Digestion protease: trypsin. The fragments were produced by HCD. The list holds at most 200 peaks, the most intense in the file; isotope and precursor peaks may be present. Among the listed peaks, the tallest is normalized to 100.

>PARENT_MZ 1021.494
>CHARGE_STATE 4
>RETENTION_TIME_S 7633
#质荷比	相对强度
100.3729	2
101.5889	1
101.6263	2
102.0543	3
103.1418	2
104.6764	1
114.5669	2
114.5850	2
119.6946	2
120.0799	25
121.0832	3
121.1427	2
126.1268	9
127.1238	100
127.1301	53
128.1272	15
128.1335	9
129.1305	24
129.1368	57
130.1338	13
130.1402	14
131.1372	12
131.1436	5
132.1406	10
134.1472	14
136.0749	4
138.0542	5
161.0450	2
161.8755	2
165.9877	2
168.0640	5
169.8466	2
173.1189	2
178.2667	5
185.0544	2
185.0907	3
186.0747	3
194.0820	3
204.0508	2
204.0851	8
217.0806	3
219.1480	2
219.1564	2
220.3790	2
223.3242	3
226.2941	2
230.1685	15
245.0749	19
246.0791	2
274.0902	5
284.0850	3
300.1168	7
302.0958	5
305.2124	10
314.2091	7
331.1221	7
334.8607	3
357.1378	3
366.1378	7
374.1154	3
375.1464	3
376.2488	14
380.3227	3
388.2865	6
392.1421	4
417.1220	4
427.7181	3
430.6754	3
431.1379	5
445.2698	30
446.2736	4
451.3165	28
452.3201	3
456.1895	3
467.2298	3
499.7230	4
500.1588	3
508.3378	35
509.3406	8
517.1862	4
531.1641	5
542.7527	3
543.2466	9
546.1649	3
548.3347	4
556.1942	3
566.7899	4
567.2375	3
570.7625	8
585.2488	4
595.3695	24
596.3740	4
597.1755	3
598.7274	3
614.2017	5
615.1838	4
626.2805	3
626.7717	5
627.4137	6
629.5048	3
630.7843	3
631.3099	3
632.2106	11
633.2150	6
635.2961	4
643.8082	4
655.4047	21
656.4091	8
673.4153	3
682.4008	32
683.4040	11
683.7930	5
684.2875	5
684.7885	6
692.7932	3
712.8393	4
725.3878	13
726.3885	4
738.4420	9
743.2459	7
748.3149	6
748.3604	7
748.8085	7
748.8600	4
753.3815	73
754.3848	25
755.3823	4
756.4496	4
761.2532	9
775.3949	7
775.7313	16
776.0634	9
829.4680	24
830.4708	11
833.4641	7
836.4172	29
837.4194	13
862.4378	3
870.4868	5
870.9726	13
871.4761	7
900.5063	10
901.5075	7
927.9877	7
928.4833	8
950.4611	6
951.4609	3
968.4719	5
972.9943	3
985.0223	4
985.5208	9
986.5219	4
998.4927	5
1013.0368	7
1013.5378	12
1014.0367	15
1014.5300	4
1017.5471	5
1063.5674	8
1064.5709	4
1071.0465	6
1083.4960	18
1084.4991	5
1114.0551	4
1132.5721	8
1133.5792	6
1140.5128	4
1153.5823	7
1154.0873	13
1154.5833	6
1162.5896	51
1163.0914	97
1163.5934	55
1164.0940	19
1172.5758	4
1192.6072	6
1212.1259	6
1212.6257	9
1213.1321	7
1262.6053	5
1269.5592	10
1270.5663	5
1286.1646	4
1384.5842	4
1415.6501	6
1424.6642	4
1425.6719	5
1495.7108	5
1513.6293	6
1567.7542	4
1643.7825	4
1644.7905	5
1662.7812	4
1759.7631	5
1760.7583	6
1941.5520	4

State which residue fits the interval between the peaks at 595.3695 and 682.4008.
Subtraction gives 87.0313, which matches the residue mass of serine (S) (87.0320).

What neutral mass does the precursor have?
In daltons, 4081.947, from (m/z − 1.00728) × 4.

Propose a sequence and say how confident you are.
[TMTpro]-AS[Phospho]PITNDGEDEFVPSDGLDK[TMTpro]DEYAFSSGK[TMTpro]
P(correct): 99%
Other candidates: none close

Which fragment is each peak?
[(127.1238, "reporter ion"), (1163.0914, "y16++ iso1"), (753.3815, "b4"), (129.1368, "reporter ion"), (1163.5934, "y16++ iso2"), (127.1301, "reporter ion"), (1162.5896, "y16++"), (508.3378, "y2"), (682.4008, "y4"), (445.2698, "b2-H3PO4"), (836.4172, "b5-H2O"), (451.3165, "y1"), (754.3848, "b4 iso1"), (120.0799, "imm. F"), (129.1305, "reporter ion"), (829.4680, "y5"), (595.3695, "y3"), (655.4047, "b4-H3PO4"), (245.0749, "int. ED"), (1164.0940, "y16++ iso3"), (1083.4960, "b7"), (775.7313, "y16+++ iso1"), (128.1272, "reporter ion"), (1014.0367, "y13++ iso2"), (134.1472, "reporter ion"), (130.1402, "reporter ion"), (376.2488, "b1"), (1154.0873, "y16-NH3++"), (130.1338, "reporter ion"), (725.3878, "a4"), (837.4194, "b5-H2O iso1"), (131.1372, "reporter ion"), (1013.5378, "y13++ iso1"), (683.4040, "y4 iso1"), (830.4708, "y5 iso1"), (305.2124, "whole tag"), (1269.5592, "b9"), (900.5063, "y6"), (132.1406, "reporter ion"), (1212.6257, "y17++ iso1"), (128.1335, "reporter ion"), (543.2466, "b2"), (985.5208, "b7-H3PO4"), (776.0634, "y16+++ iso2"), (126.1268, "reporter ion"), (509.3406, "y2 iso1"), (656.4091, "b4-H3PO4 iso1"), (928.4833, "y11++ iso1"), (1063.5674, "y7"), (1013.0368, "y13++"), (331.1221, "int. TND"), (300.1168, "int. PSD"), (1213.1321, "y17++ iso2"), (927.9877, "y11++"), (775.3949, "y16+++"), (1153.5823, "y16-H2O++"), (901.5075, "y6 iso1"), (1513.6293, "b11"), (1415.6501, "b11-H3PO4"), (1154.5833, "y16-NH3++ iso1"), (1192.6072, "y8"), (1760.7583, "b13 iso1"), (950.4611, "b6-H2O"), (1212.1259, "y17++"), (968.4719, "b6"), (1084.4991, "b7 iso1"), (302.0958, "int. DGE"), (1759.7631, "b13"), (1270.5663, "b9 iso1"), (431.1379, "int. GEDE"), (131.1436, "reporter ion"), (755.3823, "b4 iso2"), (1384.5842, "b10"), (1114.0551, "y15++"), (548.3347, "int. DK[TMTpro]"), (596.3740, "y3 iso1"), (417.1220, "int. DGED"), (1014.5300, "y13++ iso3"), (986.5219, "b7-H3PO4 iso1"), (446.2736, "b2-H3PO4 iso1"), (726.3885, "a4 iso1"), (756.4496, "b5-H3PO4"), (1064.5709, "y7 iso1"), (585.2488, "int. PSDGLD"), (392.1421, "int. DEF"), (136.0749, "imm. Y"), (1140.5128, "b8"), (357.1378, "int. PSDG"), (374.1154, "int. EDE"), (185.0907, "int. PS"), (102.0543, "imm. E"), (121.0832, "imm. F iso1"), (217.0806, "int. ED-CO"), (951.4609, "b6-H2O iso1"), (452.3201, "y1 iso1"), (284.0850, "int. DGE-H2O"), (246.0791, "int. ED iso1")]

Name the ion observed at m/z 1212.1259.
The peak at m/z 1212.1259 is the ion y17++, which here means the last 17 residues (VPSDGLDKDEYAFSSGK), charge 2+.

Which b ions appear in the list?
b1, b2, b4, b6, b7, b8, b9, b10, b11 and b13.

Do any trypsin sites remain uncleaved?
1 missed, following K20.

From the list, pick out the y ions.
y1, y2, y3, y4, y5, y6, y7, y8, y11, y13, y15, y16 and y17.